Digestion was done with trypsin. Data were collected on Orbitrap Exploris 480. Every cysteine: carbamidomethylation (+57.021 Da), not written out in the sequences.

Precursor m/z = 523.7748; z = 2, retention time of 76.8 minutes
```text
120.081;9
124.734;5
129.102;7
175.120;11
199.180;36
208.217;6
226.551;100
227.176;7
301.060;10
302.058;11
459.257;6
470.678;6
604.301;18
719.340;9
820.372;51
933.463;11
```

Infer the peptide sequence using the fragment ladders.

From precursor m/z 523.7748 and charge 2+, the neutral mass comes to 1045.535 Da.

y ions: C-terminus first, starting mass water plus a proton (19.018):
y1 175.120: +156.102 = R
y(n) 604.301: +429.181 = residues left unassigned
y(n) 719.340: +115.039 = D
y(n) 820.372: +101.032 = T
y(n) 933.463: +113.091 = L/I
MH+ minus the last y ion: 113.08 = L/I

The steps fix LLTD<gap 429.181>R, where a mass stands for residues that they leave open. I and L are not distinguished.

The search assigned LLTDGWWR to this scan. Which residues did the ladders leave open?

429.181 = GWW (calculated 429.180)
Whole peptide: calculated 1045.535 Da, measured 1045.535.

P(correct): 99%
Peaks accounted for: y1+ = 175.120 | a2+ = 199.180 | b2+ = 227.176 | y4+ = 604.301 | y5+ = 719.340 | y6+ = 820.372 | y7+ = 933.463